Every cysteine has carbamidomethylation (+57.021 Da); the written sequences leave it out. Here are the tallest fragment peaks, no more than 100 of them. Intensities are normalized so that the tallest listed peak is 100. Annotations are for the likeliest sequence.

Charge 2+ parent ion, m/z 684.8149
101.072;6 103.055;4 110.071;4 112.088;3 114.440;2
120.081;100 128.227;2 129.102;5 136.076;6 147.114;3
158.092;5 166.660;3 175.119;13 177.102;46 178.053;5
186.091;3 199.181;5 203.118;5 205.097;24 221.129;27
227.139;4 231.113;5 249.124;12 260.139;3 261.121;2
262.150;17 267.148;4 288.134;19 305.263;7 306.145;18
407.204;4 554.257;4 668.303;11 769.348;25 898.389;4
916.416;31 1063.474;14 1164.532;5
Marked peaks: immonium R-NH3 = 112.088, immonium F = 120.081, immonium Y = 136.076, y1-NH3 = 158.092, y1 = 175.119, a2 = 177.102, b2 = 205.097, int FT-CO = 221.129, int FT-H2O = 231.113, int FT = 249.124, y2 = 262.150, b3-H2O = 288.134, b3 = 306.145, y4 = 554.257, y5 = 668.303, y6 = 769.348, y7 = 916.416, y9 = 1164.532
Interpretation: GFTFFTNYESR
Assignment confidence: near certain, 99%
Intensity explained: 80%

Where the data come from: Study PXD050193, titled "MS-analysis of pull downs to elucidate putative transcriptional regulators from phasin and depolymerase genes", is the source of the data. The sample derives from Cupriavidus necator H16. Promoter pull-down assays with crude protein extracts of a Ralstonia eutropha (Cupriavidus necator) H16-derived PHA copolymer-producing strain were used to find putative transcriptional regulators of the phasin gene phaP1 and the depolymerase genes phaZ3 and phaZ5. Extracts came from the growth phase (24 h, basal PHA) and the PHA-accumulation phase (72 h) on canola oil. The proteins underwent trypsin digestion. The mass spectrometer was Q Exactive HF. Charge deconvolution was applied to those fragments whose charge was readable.